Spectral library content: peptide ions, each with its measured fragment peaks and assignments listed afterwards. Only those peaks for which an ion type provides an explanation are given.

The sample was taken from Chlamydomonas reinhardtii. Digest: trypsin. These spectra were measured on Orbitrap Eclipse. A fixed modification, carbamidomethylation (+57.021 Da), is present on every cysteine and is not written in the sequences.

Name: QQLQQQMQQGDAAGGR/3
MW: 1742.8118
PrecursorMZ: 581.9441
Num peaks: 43
239.114 7 b2-H2O
240.098 21 b2-NH3
242.150 5 internal QL
257.124 23 b2
260.106 14 internal QM
289.162 23 y3
352.198 6 b3-H2O
353.182 14 b3-NH3
357.170 12 y8-H2O^2
360.199 28 y4
366.175 5 y8^2
370.208 18 b3
388.165 9 internal QQM
421.199 11 y9-H2O^2
430.204 9 y9^2
431.236 41 y5
480.256 11 b4-H2O
481.240 12 b4-NH3
487.211 5 y10-NH3^2
495.724 11 y10^2
498.267 20 b4
516.223 5 internal QQQM
546.263 23 y6
559.754 5 y11^2
576.271 5 precursor-NH3^3
603.284 100 y7
608.315 6 b5-H2O
609.299 11 b5-NH3
623.782 5 y12^2
626.325 17 b5
713.332 6 y8-H2O
714.316 11 y8-NH3
731.343 75 y8
736.373 8 b6-H2O
737.358 15 b6-NH3
754.384 45 b6
842.374 23 y9-NH3
859.401 41 y9
867.413 7 b7-H2O
868.398 9 b7-NH3
885.424 14 b7
990.441 13 y10
1013.481 6 b8
ID confidence: 0.99